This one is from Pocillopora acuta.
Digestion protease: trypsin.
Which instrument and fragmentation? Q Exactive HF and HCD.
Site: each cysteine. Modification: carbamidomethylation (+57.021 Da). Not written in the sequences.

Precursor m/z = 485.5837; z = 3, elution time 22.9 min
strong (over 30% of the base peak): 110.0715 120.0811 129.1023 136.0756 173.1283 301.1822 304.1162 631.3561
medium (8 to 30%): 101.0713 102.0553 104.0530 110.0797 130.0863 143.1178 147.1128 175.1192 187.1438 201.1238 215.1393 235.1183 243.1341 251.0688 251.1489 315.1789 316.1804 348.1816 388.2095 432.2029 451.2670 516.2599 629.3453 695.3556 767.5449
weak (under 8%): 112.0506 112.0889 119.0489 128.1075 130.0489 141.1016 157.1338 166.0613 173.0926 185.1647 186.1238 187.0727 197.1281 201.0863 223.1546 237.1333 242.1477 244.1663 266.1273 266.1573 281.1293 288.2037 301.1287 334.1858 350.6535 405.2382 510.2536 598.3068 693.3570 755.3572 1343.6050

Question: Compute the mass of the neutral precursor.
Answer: 1453.729 Da, calculated as (m/z − 1.00728) × 3.

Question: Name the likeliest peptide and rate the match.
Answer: LHHQLMPM[Oxidation]YIR
Match confidence: very high, 99%

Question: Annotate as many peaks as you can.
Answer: 175.1192 (y(1)) | 288.2037 (y(2)) | 451.2670 (y(3)) | 598.3068 (y(4)) | 695.3556 (y(5)) | 348.1816 (y(5)^2+) | 251.1489 (b(2)) | 388.2095 (b(3)) | 315.1789 (b(5)^2+) | 631.3561 (y(5)-CH4SO) | 316.1804 (y(5)-CH4SO^2+) | 223.1546 (a(2)) | 510.2536 (internal-HQLM) | 101.0713 (imm Q) | 104.0530 (imm M) | 110.0715 (imm H) | 136.0756 (imm Y)

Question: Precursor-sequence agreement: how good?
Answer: The calculated m/z comes out at 485.5847, for an error of -2.0 ppm.

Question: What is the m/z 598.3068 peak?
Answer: The signal at m/z 598.3068 corresponds to y(4), namely the last 4 residues (MYIR), charge 1+.

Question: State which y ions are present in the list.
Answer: y1, y2, y3, y4 and y5.